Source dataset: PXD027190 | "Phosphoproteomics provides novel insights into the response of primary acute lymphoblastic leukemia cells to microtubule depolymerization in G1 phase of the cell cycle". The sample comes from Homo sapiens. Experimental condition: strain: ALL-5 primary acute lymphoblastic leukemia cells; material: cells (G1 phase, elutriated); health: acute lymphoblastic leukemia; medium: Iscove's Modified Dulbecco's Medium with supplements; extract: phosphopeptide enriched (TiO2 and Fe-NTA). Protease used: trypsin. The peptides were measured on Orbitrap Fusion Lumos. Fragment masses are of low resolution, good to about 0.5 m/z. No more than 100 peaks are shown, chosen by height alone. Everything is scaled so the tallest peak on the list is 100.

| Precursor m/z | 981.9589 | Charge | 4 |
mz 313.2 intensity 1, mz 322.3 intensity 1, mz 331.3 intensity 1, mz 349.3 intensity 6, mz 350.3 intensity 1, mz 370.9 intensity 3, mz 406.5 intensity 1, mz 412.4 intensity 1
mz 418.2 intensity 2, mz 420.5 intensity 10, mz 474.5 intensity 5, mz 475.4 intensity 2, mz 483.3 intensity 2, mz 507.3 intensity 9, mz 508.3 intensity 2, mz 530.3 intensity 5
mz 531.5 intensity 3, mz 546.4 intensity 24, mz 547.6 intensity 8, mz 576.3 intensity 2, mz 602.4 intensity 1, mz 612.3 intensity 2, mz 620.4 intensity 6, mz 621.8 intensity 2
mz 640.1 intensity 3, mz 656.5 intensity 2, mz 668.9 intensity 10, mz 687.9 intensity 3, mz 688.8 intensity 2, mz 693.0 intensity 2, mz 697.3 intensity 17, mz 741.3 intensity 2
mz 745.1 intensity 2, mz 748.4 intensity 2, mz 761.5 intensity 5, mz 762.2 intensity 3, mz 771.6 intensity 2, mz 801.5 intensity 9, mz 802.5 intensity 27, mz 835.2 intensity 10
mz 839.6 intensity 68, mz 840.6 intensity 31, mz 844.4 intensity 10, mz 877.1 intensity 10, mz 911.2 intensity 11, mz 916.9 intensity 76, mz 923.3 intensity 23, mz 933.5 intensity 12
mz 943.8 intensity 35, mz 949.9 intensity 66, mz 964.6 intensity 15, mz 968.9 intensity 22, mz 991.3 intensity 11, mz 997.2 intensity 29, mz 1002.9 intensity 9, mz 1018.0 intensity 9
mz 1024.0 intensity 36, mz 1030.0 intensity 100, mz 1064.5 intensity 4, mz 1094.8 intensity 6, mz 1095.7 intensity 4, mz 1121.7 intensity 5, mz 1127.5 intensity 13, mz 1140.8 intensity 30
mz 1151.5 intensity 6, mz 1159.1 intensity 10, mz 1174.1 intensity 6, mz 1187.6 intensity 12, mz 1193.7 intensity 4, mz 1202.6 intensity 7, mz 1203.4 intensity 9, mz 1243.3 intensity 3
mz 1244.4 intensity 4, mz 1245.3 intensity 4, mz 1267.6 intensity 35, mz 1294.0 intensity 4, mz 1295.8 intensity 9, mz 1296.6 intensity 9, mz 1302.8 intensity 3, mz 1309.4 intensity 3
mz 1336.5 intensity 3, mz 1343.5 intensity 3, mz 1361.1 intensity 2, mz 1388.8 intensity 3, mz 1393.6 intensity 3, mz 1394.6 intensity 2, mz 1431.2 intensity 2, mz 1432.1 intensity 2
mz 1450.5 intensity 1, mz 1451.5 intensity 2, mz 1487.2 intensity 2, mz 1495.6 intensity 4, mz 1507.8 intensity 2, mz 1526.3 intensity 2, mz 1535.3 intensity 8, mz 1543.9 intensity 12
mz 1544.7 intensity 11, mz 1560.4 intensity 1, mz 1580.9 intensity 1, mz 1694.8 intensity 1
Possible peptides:
* (tmt)-TSQPPVPQGEAEEDS(ph)QGK(tmt)EGPSGSGDSQLSASSR | 85%
* (tmt)-TSQPPVPQGEAEEDSQGK(tmt)EGPS(ph)GSGDSQLSASSR | 15%
These differ only in where the modification sits.
PTMs: a TMT 6/10/11-plex tag on the N-terminus, phosphorylation on S15 and a TMT 6/10/11-plex tag on K18 | Elemental formula: C151[13C]8H257N44[15N]2O67P | Bond coverage: 17 of 33 | Protein match: General transcription factor 3C polypeptide 1 (GTF3C1, Q12789) | Protein's organism: Homo sapiens | Observed mass: 3923.806 Da | Order not fixed by the main ion series: T1-S2, P4-V6, P7-Q8, E10-A11, E12-Q16, P21-S22, G23-D26, S30-A31, S32-R34
Peak assignments (first sequence):
- b6, 839.6
- b17^2, 1024.0
- b6+i, 840.6
- b3, 546.4
- y18^2, 968.9
- y15^2, 697.3
- y27-H3PO4^3, 964.6
- y31^3, 1127.5
- y28^2, 1543.9
- y9-NH3, 933.5
- b6^2 or y4, 420.5
- y8, 835.2
- b20^2, 1295.8
- y5, 507.3
- b3+i, 547.6
- b18^2, 1202.6
- y12, 1151.5
- y6, 620.4
- y3, 349.3
- y16^2, 761.5
- b9, 1121.7
- b8, 1064.5
- y25-H2O^2, 1393.6
- y23^2, 1302.8
- y5+i, 508.3
- y7, 748.4
- b2, 418.2
- y3+i, 350.3